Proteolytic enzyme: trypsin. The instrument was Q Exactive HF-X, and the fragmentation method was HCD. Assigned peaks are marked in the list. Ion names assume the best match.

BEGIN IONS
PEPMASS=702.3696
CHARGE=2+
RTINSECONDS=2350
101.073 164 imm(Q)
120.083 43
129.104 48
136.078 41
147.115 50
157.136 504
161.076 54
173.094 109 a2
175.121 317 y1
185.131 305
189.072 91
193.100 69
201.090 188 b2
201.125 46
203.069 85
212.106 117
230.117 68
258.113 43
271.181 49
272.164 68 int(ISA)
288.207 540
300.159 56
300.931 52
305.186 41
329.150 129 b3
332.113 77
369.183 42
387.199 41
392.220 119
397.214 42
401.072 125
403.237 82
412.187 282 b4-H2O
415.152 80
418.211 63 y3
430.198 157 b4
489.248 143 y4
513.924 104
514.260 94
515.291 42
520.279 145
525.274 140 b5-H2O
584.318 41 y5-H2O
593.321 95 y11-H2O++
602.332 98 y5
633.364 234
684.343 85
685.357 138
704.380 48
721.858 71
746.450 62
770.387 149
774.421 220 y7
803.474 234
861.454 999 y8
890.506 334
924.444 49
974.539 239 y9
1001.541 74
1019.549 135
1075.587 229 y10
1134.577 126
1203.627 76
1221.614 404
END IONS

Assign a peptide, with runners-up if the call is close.
AEQTISATLANER (99%)

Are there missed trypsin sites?
No.